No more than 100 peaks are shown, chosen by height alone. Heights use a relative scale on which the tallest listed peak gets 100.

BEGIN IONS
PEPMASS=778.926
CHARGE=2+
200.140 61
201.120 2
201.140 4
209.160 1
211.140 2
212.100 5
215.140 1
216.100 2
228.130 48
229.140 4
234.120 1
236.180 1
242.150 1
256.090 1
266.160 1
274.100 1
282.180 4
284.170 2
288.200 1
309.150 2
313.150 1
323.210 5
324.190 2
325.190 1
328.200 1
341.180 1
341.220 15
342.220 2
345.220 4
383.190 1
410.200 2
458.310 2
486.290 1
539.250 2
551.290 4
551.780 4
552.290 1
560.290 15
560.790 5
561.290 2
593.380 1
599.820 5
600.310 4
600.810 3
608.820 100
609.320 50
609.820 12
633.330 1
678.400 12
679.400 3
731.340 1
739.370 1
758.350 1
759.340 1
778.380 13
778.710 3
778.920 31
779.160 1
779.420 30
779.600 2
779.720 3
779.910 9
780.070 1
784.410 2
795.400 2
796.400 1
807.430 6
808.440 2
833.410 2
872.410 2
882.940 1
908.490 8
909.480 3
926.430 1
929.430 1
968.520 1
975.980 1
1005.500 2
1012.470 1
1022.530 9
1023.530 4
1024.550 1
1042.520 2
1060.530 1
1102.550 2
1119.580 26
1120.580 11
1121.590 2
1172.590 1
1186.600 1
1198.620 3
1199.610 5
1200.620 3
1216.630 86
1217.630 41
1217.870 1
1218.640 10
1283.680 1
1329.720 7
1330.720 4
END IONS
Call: NILPPNTEGYIGIR
Assignment confidence: firm, 99%
Also possible: n/a
Mods: none
Molecular formula: C70H113N19O21
Calculated monoisotopic mass: 1555.8358 Da
Backbone bonds with an ion: 10 of 13
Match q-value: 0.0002
Protein: medium-chain acyl-CoA ligase (Acsm1, A0A0G2K125)
Location: 486-499
Taxon: Rattus norvegicus
Observed mass: 1555.837 Da
Specificity: one end was not made by the enzyme
Order not fixed by the main ion series: N1-I2, G9-Y10, I13-R14
Fragment assignments: 200.140: a2+ | 216.100: int NT | 228.130: b2+ | 288.200: y2+ | 313.150: int PNT | 323.210: b3-H2O+ | 324.190: b3-NH3+ | 325.190: b3-NH3+ M+1 | 328.200: y3-NH3+ | 341.220: b3+ | 342.220: b3+ M+1 | 345.220: y3+ | 458.310: y4+ | 539.250: int PPNTE | 551.290: y10-H2O++ | 551.780: y10-NH3++ | 560.290: y10++ | 560.790: y10++ M+1 | 561.290: y10++ M+2 | 599.820: y11-H2O++ | 600.310: y11-NH3++ | 600.810: y11-NH3++ M+1 | 608.820: y11++ | 609.320: y11++ M+1 | 609.820: y11++ M+2 | 678.400: y6+ | 679.400: y6+ M+1 | 778.920: precursor++ | 779.420: precursor++ M+1 | 807.430: y7+ | 808.440: y7+ M+1 | 908.490: y8+ | 1005.500: y9-NH3+ | 1022.530: y9+ | 1023.530: y9+ M+1 | 1102.550: y10-NH3+ | 1119.580: y10+ | 1120.580: y10+ M+1 | 1121.590: y10+ M+2 | 1198.620: y11-H2O+ | 1199.610: y11-NH3+ | 1200.620: y11-NH3+ M+1 | 1216.630: y11+ | 1217.630: y11+ M+1 | 1218.640: y11+ M+2 | 1329.720: y12+ | 1330.720: y12+ M+1

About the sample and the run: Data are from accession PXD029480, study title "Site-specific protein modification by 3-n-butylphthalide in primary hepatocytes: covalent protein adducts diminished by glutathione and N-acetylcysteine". The biological source of the sample is Rattus norvegicus. Digestion: trypsin. The mass spectrometer was Q Exactive HF-X.